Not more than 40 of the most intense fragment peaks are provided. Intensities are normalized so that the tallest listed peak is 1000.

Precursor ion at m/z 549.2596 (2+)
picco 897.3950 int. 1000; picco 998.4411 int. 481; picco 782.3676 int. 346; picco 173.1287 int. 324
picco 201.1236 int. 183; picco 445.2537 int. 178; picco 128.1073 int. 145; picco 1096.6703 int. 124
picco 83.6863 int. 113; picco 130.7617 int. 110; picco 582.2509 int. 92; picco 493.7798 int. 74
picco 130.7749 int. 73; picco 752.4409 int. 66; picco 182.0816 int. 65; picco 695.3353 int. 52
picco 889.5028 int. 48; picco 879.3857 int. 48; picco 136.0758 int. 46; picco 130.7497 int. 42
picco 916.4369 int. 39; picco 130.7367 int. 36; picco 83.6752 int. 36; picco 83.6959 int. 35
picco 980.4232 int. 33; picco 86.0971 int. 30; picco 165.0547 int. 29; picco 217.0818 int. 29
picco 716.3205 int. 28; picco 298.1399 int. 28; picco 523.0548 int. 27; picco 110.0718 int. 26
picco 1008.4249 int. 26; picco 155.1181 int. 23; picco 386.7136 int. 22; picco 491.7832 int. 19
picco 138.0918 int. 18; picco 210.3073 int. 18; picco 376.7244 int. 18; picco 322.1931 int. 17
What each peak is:
* 182.08 = y1 +Y
* 582.25 = y4 +RDE
* 695.34 = y5 +I
* 782.37 = y6 +S
* 897.40 = y7 +D
* 998.44 = y8 +T
* 201.12 = b2 +VT
* 916.44 = b8
* 879.39 = y7-18
* 980.42 = y8-18
* 298.14 = b3-18
* 173.13 = a2
* 217.08 = int. TD
* 86.10 = immonium L/I
* 136.08 = immonium Y
Match: VTDSIRDEY
Confidence: confident
Formula: C46H72N12O19
Calculated mass: 1096.5037 Da
Mass error: +0.9 ppm
Matched intensity: 67%
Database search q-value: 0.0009
Protein: Dynamin-1-like protein (DNM1L, O00429)
Location: 258-266
Measured neutral mass: 1096.505 Da
Stretches of unproven order: R6-E8

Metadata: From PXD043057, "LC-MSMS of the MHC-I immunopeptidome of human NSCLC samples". The sample analysed here came from Homo sapiens. Conditions of this sample: material: lung tumor tissue; clinical group: non-small cell lung carcinoma; extract: MHC class I immunoprecipitation (W6/32), eluted peptides. Enzyme: none (no digestion step). Instrument: orbitrap.